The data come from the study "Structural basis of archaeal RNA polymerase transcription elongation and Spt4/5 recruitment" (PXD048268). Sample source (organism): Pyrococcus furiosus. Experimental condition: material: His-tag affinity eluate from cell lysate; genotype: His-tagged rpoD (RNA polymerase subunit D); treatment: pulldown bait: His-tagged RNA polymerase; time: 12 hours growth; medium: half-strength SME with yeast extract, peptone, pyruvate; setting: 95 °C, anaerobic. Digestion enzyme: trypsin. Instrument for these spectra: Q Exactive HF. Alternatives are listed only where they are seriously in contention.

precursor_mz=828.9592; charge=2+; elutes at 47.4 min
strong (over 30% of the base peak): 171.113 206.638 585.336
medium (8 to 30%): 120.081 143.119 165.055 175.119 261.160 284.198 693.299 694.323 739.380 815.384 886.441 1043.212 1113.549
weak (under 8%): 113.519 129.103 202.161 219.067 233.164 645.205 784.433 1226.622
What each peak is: 175.119 y1, 585.336 y5, 815.384 y7, 886.441 y8, 1113.549 y10, 1226.622 y11, 171.113 b2, 284.198 b3, 784.433 y14-H2O^2+, 143.119 a2, 233.164 LF-CO internal, 261.160 LF internal, 120.081 immonium F
Likeliest peptide: AVLFLNLADDPAIER (90%)
PTMs: none; Protein match: A-type ATP synthase subunit B (atpB, Q8U4A5); Residues: 207-221; Precursor neutral mass: 1655.904 Da